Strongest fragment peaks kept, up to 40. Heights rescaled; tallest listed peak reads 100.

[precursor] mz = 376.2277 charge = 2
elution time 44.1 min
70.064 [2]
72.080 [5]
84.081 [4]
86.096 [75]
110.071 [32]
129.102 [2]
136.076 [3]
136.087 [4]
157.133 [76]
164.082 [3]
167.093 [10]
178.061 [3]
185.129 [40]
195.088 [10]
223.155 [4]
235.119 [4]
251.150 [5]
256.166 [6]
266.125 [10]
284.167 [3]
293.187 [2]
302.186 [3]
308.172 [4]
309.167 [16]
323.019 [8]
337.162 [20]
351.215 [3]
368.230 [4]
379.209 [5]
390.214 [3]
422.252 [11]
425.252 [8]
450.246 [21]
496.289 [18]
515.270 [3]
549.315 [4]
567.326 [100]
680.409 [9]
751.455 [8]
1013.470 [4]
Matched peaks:
368.230: y3+
425.252: y4+
496.289: y5+
567.326: y6+
284.167: y6++
680.409: y7+
185.129: b2+
256.166: b3+
157.133: a2+
167.093: internal-GH-CO
195.088: internal-GH
223.155: internal-HL-CO
251.150: internal-HL
266.125: internal-AGH
308.172: internal-GHL
337.162: internal-AAGH
379.209: internal-AGHL
72.080: imm. V
86.096: imm. L/I
110.071: imm. H
Peptide candidates: {"ALAAGHLV": "99%"}
Mods: none; Molecular formula: C34H58N10O9; Calculated monoisotopic mass: 750.4388 Da; Mass error: +2.7 ppm; Backbone bonds with an ion: 5 of 7; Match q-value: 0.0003; From protein: 3-hydroxy-3-methylglutaryl-coenzyme A reductase (HMGCR, P04035); Protein positions: 856-863

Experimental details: Biological source: Homo sapiens. Recorded for this sample: run type: fraction series; strain: SK-N-MC expressing HLA-A*02:01; material: cells; health: Ewing sarcoma; treatment: untreated; extract: HLA class I peptides (bb7.2 immunoprecipitation); fraction: 7. There was no protease digestion in this experiment. MS/MS acquired on Orbitrap Fusion.